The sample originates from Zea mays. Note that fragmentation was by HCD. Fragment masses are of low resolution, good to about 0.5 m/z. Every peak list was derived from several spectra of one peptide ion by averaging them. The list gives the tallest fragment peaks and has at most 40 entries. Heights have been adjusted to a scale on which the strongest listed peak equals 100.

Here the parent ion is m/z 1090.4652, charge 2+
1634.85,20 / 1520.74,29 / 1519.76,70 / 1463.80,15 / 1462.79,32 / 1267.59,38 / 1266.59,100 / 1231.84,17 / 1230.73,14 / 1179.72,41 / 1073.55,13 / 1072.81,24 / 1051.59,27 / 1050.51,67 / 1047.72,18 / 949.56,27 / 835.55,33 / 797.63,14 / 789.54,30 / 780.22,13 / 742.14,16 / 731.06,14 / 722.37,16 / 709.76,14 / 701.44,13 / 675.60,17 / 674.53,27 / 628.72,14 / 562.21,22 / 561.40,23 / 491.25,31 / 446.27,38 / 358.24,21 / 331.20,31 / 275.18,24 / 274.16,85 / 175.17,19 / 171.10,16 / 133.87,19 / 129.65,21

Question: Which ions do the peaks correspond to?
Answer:
y11: 1266.59
y2: 274.16
y14: 1519.76
y9: 1050.51
y10: 1179.72
y4: 446.27
y11 M+1: 1267.59
y13: 1462.79
b3: 331.20
y7: 789.54
y14 M+1: 1520.74
y8: 949.56
y9 M+1: 1051.59
y6: 674.53
y5: 561.40
y15: 1634.85
y1: 175.17
b12: 1231.84
b2: 171.10
y13 M+1: 1463.80
b8-H2O: 797.63
b7-NH3: 701.44

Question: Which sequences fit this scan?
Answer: AVC(cam)NTDGPVSETC(cam)DLDGDVR (prob. 0.99)

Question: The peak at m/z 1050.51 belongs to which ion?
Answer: m/z 1050.51, ion y9, the last 9 residues (TCDLDGDVR), charge 1+.

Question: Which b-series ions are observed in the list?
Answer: b2, b3 and b12.

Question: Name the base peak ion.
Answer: The identity of the m/z 1266.59 peak is y11: the last 11 residues (SETCDLDGDVR), charge 1+.